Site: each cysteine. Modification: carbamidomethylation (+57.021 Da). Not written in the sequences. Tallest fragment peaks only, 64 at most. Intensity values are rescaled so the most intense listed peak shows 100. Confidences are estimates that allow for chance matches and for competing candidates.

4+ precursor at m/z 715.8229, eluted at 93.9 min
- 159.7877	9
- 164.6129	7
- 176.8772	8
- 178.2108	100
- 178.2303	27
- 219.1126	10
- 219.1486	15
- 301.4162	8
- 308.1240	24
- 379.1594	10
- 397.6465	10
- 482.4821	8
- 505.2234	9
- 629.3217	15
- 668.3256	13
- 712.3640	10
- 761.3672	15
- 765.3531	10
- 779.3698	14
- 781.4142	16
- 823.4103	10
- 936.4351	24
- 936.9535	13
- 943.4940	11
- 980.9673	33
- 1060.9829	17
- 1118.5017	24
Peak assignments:
- b3+, 308.1240
- b4+, 379.1594
- y6+, 668.3256
- y7+, 781.4142
- y16++, 980.9673
- y17++, 1060.9829
- y18++, 1118.5017
Proposed sequence: SGYAFVDCPDEHWAMK[GG]AIETFSGK (prob. 90%)
Modified residues: a diglycine remnant of ubiquitin on K16
Molecular formula: C127H182N32O40S2
Theoretical neutral mass: 2859.2633 Da
Precursor error: -0.3 ppm
Matched intensity: 29%
Bond coverage: 7 of 23
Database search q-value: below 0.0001
Protein: Insulin-like growth factor 2 mRNA-binding protein 1 (IGF2BP1, Q9NZI8)
Position in protein: 37-60
Organism: Homo sapiens
Measured neutral mass: 2859.262 Da

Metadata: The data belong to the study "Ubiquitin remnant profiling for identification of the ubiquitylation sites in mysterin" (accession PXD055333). The sample was sourced from Homo sapiens. The digestion used trypsin. MS/MS on Orbitrap Fusion Lumos, fragmentation by HCD.